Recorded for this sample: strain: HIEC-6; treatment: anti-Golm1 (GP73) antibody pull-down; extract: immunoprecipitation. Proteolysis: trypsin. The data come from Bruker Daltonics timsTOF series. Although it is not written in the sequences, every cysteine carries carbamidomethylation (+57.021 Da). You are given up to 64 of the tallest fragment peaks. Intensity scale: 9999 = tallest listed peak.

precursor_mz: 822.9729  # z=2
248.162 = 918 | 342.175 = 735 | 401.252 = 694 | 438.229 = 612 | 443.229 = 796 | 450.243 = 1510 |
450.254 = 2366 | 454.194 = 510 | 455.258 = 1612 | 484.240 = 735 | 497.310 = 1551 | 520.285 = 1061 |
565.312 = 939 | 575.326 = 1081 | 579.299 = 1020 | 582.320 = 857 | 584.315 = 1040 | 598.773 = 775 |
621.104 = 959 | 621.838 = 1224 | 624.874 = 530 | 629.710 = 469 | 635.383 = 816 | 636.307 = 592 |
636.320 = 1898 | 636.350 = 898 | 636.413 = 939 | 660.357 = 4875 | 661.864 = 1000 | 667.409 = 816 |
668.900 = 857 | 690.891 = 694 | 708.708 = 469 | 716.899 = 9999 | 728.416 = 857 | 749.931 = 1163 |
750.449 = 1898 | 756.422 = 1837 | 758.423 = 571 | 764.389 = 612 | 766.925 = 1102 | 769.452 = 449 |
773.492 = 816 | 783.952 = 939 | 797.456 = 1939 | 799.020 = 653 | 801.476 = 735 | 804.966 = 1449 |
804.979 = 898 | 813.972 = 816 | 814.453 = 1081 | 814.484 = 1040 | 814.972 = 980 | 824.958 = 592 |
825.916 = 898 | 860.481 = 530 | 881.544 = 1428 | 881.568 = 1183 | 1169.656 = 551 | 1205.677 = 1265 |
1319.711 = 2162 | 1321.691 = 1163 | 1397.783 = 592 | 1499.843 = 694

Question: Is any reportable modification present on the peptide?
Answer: Yes: acetylation on K6.

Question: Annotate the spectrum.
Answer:
  716.899 y13^2+
  660.357 y12^2+
  450.254 y4
  1319.711 y12
  636.320 y6
  750.449 b7-H2O
  455.258 int INGK[Acetyl]
  497.310 b5
  881.544 b8
  1205.677 y11
  749.931 b14^2+
  814.453 p-NH3^2+
  579.299 y5
  248.162 y2
  667.409 b6
  813.972 p-H2O^2+
  342.175 int NGK[Acetyl]
  690.891 b13-NH3^2+
  1397.783 b13
  860.481 y8-NH3

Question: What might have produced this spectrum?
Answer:
  LVINGK[Acetyl]TLKGETTTK, probability 85%
  anything else, probability 15%

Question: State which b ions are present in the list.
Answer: b5, b6, b8, b13 and b14.

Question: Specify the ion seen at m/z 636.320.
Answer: m/z 636.320, ion y6, the last 6 residues (GETTTK), charge 1+.

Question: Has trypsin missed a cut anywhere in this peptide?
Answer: 1 found, after K9.

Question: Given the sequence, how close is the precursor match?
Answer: Compared with the calculated m/z (822.9802), the error amounts to -8.8 ppm.